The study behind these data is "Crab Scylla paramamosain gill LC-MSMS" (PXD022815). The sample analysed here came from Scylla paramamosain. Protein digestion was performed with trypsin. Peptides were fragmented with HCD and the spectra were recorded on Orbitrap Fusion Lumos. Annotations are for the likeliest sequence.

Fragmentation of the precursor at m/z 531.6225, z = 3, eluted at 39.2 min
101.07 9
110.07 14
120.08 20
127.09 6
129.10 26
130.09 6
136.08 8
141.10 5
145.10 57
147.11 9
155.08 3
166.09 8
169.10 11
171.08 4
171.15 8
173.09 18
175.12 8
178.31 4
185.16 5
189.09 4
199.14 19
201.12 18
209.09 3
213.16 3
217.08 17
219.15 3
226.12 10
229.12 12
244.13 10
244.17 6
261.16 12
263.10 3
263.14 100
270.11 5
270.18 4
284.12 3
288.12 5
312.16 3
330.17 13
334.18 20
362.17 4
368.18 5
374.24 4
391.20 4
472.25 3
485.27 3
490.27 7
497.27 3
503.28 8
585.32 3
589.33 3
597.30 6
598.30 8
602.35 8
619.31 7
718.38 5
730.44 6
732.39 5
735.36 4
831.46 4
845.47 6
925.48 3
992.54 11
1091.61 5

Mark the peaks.
y1 +K (147.11) | y2 +N (261.16) | y3 +I (374.24) | y4 +E (503.28) | y5 +V (602.35) | y6 +K (730.44) | y7 +D (845.47) | y8 +F (992.54) | y9 +V (1091.61) | b2 +TA (173.09) | y1-H2O (129.10) | y1-NH3 (130.09) | y2-NH3 (244.13) | y4-H2O (485.27) | y5-NH3 (585.32) | b2-H2O (155.08) | a2 (145.10) | int(ATD-H2O) (270.11) | int(ATD) (288.12) | int(TDI-H2O) (312.16) | int(TDI) (330.17) | int(VFD) (362.17) | int(FDK) (391.20) | int(VFDK) (490.27) | immonium F (120.08)

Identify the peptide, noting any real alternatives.
1. TATDIVFDKVEINK: 0.98